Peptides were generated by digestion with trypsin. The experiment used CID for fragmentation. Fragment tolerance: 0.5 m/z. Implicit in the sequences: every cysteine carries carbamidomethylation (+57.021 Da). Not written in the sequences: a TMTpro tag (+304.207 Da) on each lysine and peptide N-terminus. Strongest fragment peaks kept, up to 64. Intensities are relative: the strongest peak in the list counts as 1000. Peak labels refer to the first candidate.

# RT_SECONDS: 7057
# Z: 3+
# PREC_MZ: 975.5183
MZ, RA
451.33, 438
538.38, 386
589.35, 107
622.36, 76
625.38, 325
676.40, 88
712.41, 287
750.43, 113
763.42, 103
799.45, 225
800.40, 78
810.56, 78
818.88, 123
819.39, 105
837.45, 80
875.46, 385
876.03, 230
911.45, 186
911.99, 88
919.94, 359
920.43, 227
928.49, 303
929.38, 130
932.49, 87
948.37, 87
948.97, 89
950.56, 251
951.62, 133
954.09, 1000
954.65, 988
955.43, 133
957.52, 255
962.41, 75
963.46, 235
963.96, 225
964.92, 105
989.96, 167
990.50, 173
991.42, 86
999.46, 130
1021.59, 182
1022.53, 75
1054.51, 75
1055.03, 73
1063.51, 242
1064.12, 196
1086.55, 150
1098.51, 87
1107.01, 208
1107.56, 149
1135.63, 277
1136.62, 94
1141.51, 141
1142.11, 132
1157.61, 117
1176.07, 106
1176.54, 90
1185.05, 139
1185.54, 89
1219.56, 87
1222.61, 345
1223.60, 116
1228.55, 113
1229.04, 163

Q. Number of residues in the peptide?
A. Residues: 24.

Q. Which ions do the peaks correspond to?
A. y1 +K = 451.33; y2 +S = 538.38; y3 +S = 625.38; y4 +S = 712.41; y5 +S = 799.45; y6 +E = 928.49; y7 +A = 999.46; y8 +S = 1086.55; y9 +A = 1157.61; b3 +GFL = 622.36; b5 +GA = 750.43; b6 +S = 837.45; b7 +L = 950.56; b8 +A = 1021.59; b9 +N = 1135.63; b10 +S = 1222.61; b16++ = 919.94; b17++ +S = 963.46; b19++ +AE = 1063.51; b20++ +S = 1107.01; b15-H2O++ = 875.46; b17-H2O++ = 954.65; b19-H2O++ = 1054.51; y5 13C = 800.40; y6 13C = 929.38; b7 13C = 951.62; b8 13C = 1022.53; b9 13C = 1136.62; b10 13C = 1223.60

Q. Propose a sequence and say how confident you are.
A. GFLGASLANSPYATLASAESSSSK, high, 99%

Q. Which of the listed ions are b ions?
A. b3, b5, b6, b7, b8, b9, b10, b16, b17, b19 and b20.

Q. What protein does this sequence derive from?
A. Zinc finger BED domain-containing protein 4 (ZBED4, O75132), residues 514 to 537.

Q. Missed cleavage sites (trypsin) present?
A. There are none.